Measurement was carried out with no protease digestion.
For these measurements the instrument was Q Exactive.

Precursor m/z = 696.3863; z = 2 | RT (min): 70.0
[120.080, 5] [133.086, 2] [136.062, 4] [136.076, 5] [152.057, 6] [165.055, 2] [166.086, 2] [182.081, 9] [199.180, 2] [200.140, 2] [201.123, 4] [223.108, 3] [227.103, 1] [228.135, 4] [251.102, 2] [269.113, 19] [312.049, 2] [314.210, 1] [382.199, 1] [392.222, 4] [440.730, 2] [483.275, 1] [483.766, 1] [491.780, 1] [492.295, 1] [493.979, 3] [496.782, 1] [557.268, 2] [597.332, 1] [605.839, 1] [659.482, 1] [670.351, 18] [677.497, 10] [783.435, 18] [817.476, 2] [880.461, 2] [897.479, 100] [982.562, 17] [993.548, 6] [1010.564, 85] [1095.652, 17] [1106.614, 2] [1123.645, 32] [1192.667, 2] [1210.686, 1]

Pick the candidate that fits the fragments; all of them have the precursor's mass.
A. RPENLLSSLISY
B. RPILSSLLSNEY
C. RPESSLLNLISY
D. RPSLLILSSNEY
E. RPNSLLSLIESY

RPESSLLNLISY, choice C. b and y ions matched: 8 for A, 3 for B, 12 for C, 3 for D and 5 for E.

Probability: 0.99
Labelled peaks:
| m/z | ion |
|---|---|
| 897.479 | b8 |
| 1010.564 | b9 |
| 1123.645 | b10 |
| 269.113 | y2 |
| 783.435 | b7 |
| 670.351 | b6 |
| 982.562 | a9 |
| 1095.652 | a10 |
| 182.081 | y1 |
| 136.076 | Y immonium |
| 201.123 | internal SL |
| 228.135 | internal LN |
| 392.222 | b7++ |
| 880.461 | b8-NH3 |
| 557.268 | b5 |
| 1106.614 | b10-NH3 |
| 817.476 | y7-H2O |
| 251.102 | y2-H2O |
| 1192.667 | b11-H2O |
| 200.140 | internal LN-CO |
| 440.730 | b8-NH3++ |
| 597.332 | b11-NH3++ |
| 605.839 | b11++ |
| 1210.686 | b11 |
| 382.199 | y3 |
| 227.103 | internal PE |
| 496.782 | b9-H2O++ |